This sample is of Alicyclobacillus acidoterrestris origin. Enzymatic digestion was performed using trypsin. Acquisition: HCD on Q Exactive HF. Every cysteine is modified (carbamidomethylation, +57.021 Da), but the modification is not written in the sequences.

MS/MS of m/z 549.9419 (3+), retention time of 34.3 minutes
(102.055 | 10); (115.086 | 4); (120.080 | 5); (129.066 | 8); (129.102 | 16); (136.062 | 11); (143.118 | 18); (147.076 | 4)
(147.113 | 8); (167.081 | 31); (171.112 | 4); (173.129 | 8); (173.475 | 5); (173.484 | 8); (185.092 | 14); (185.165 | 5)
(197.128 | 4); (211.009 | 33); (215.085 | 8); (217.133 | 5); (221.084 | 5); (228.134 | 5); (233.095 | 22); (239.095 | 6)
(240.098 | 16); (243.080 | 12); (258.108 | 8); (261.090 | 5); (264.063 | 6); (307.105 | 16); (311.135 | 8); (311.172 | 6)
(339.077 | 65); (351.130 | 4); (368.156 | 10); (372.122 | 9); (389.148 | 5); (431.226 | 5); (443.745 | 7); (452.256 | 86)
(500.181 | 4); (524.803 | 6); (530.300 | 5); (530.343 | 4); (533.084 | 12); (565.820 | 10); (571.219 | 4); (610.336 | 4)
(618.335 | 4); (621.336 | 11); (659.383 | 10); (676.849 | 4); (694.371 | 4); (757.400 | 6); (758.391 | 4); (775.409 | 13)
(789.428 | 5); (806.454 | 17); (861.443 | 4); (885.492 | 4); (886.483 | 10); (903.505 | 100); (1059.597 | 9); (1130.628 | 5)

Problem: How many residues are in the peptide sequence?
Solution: The peptide is 14 residues long.

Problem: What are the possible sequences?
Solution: EMEQAGVPFERLNK
Confidence: 0.99
Could also be: none

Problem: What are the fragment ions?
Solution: {"903.505": "y(7)", "452.256": "y(7)(2+)", "233.095": "a(2)", "806.454": "y(6)", "240.098": "EQ-H2O internal", "129.102": "y(1)-H2O", "243.080": "b(2)-H2O", "621.336": "y(11)-NH3(2+)", "102.055": "a(1)", "886.483": "y(7)-NH3", "565.820": "y(10)(2+)", "659.383": "y(5)", "372.122": "b(3)-H2O", "1059.597": "y(9)", "147.113": "y(1)", "129.066": "AG internal", "258.108": "EQ internal", "443.745": "y(7)-NH3(2+)", "757.400": "PFERLN internal", "261.090": "b(2)", "120.080": "immonium F", "389.148": "MEQ internal", "530.300": "y(9)(2+)", "1130.628": "y(10)", "228.134": "LN internal", "789.428": "y(6)-NH3", "500.181": "b(4)-H2O", "571.219": "b(5)-H2O", "530.343": "y(4)", "694.371": "y(12)(2+)", "197.128": "VP internal", "885.492": "y(7)-H2O"}

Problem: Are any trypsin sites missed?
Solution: 1, after R11.

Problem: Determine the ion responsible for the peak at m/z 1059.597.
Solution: m/z 1059.597 is assigned as y(9), that is, the last 9 residues (GVPFERLNK), charge 1+.

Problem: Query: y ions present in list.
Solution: y1, y4, y5, y6, y7, y9, y10 and y12.